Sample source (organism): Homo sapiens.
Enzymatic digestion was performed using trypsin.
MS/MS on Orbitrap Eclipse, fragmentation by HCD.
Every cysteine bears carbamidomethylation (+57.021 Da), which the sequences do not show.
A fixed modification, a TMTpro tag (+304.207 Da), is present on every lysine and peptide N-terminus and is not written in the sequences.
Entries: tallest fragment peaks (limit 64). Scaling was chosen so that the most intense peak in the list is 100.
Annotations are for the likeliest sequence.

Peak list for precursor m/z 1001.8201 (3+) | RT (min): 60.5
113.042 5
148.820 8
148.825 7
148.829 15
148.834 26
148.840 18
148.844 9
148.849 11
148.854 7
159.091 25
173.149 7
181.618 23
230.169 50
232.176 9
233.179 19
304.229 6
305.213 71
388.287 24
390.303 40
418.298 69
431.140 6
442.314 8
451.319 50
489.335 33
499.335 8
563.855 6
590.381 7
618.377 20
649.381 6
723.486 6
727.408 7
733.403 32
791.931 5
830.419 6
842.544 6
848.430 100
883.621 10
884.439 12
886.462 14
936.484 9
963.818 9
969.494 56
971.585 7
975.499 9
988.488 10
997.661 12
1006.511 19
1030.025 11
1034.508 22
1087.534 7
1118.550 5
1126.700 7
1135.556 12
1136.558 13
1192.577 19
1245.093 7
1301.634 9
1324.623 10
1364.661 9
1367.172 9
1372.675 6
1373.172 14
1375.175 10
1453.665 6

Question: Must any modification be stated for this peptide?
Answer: Yes. Reportable: phosphorylation on S11.

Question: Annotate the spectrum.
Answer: 848.430 is b5 | 305.213 is cleaved tag | 418.298 is b1 | 451.319 is y1 | 390.303 is a1 | 489.335 is b2 | 733.403 is b4 | 159.091 is immonium W | 1034.508 is b6 | 618.377 is b3 | 1192.577 is b8 | 1006.511 is a6 | 1136.558 is b7 M+1 | 997.661 is y3 | 1135.556 is b7 | 883.621 is y2 | 936.484 is y11-H3PO4^2+ | 442.314 is y2^2+ | 499.335 is y3^2+ | 1126.700 is y4 | 727.408 is y7-H3PO4^2+ | 590.381 is a3 | 830.419 is b5-H2O | 431.140 is int(AEDD) | 563.855 is y4^2+ | 791.931 is y8-H3PO4^2+

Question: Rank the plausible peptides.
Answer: LAEDDWTGMES(ph)EEENKK (prob. 99%)

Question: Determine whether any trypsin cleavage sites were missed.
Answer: 1 missed, following K16.

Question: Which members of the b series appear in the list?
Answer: b1, b2, b3, b4, b5, b6, b7 and b8.

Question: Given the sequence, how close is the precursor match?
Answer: Error in ppm: -0.6 (calculated m/z 1001.8207).